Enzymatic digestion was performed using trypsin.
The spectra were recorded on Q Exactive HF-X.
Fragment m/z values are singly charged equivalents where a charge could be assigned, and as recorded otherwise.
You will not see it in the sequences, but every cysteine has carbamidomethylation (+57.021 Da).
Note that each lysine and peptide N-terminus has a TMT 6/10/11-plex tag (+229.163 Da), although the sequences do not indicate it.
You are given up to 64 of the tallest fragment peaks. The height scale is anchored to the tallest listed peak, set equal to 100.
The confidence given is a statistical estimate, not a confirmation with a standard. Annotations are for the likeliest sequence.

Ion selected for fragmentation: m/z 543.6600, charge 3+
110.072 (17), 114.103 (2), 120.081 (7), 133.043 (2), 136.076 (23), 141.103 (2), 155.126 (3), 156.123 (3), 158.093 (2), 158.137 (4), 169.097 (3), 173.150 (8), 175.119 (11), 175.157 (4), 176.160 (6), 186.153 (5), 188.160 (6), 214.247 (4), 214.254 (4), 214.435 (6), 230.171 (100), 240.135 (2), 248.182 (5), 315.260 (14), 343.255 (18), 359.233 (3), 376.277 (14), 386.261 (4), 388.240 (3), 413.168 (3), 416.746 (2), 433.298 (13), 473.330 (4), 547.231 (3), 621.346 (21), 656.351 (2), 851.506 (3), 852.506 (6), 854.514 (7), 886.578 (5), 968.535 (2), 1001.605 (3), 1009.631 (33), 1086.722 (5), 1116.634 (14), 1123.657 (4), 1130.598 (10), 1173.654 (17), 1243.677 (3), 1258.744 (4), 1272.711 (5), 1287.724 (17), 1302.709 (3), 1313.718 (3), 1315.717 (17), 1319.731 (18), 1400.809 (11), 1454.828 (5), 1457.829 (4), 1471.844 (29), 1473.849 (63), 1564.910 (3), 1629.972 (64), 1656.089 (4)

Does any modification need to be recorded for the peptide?
None.

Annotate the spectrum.
136.076 = imm Y | 230.171 = cleaved tag | 315.260 = a1 | 343.255 = b1 | 376.277 = y1 | 433.298 = y2 | 621.346 = b3 | 1123.657 = y6

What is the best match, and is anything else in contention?
1. LYDSMKGK, probability 95%

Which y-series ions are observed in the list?
y1, y2 and y6.

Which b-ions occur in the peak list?
b1 and b3.